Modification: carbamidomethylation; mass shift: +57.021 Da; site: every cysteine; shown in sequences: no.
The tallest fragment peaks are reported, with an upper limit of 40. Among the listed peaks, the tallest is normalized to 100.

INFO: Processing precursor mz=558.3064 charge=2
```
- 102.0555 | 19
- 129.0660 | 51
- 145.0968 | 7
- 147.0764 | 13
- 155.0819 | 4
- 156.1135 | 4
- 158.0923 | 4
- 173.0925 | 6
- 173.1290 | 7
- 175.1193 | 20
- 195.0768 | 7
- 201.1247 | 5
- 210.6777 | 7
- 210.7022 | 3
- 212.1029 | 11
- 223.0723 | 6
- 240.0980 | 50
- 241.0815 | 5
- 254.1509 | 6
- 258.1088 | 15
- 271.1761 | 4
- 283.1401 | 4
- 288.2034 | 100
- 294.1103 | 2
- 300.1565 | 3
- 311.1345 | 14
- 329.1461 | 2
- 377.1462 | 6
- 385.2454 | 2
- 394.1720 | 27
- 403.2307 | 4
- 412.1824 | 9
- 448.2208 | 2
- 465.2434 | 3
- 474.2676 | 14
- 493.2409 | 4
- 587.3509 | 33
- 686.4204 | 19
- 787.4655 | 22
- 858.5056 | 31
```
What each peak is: a1 at 102.0555; int. AT-CO at 145.0968; int. AT-H2O at 155.0819; y1-NH3 at 158.0923; int. AT at 173.0925; int. TV-CO at 173.1290; y1 at 175.1193; int. TV at 201.1247; b2-H2O at 240.0980; b2-NH3 at 241.0815; b2 at 258.1088; y2-NH3 at 271.1761; y2 at 288.2034; int. IAD at 300.1565; b3-H2O at 311.1345; b3 at 329.1461; int. ATVI at 385.2454; y3 at 403.2307; b4-H2O at 412.1824; y4 at 474.2676; y5 at 587.3509; y6 at 686.4204; y7 at 787.4655; y8 at 858.5056
Putative peptide: EQATVIADIR
Probability: 99%
Modifications: none | Formula: C47H82N14O17 | Mass error: +0.0 ppm | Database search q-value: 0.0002 | From protein: H-NS histone family protein (H16_B0227, Q0K4P6) | Position in protein: 25-34 | Taxon: Cupriavidus necator | Measured neutral mass: 1114.598 Da | Order not shown by the fragments: E1-Q2

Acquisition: Sample origin: Cupriavidus necator H16. Proteins were subjected to digestion with trypsin. Data acquired on Q Exactive HF. Multiply charged fragments may be listed at their singly charged m/z, since the data were charge-deconvoluted.